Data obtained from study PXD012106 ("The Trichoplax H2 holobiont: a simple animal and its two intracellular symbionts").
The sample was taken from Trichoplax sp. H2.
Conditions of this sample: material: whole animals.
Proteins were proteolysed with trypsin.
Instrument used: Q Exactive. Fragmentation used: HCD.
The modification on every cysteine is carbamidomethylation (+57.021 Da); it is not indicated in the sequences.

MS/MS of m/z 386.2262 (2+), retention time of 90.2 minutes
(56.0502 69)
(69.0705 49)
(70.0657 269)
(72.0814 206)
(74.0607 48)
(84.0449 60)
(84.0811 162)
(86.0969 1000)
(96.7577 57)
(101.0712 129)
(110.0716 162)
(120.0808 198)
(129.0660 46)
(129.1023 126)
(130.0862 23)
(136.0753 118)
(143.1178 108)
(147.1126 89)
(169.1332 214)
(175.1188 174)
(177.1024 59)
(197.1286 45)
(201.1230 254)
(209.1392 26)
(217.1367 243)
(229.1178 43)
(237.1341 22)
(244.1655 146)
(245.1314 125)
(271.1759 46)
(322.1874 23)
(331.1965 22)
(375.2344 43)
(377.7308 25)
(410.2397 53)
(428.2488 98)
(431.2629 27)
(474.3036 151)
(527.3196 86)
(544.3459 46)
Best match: IMVPSPK (very high)
Modified residues: none
Molecular formula: C35H62N8O9S
Monoisotopic mass: 770.4360 Da
Mass error: +2.3 ppm
Explained intensity: 59%
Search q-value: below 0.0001
Protein match: phosphoglycerate mutase (2,3-diphosphoglycerate-independent) (TRIADDRAFT_32533, B3SB43)
Fragment matches: 147.1126 (y1), 244.1655 (y2), 331.1965 (y3), 428.2488 (y4), 527.3196 (y5), 245.1314 (b2), 129.1023 (y1-H2O), 130.0862 (y1-NH3), 410.2397 (y4-H2O), 217.1367 (a2), 169.1332 (int. VP-CO), 197.1286 (int. VP), 70.0657 (immonium P), 72.0814 (immonium V), 84.0811 (immonium K-NH3), 86.0969 (immonium L/I)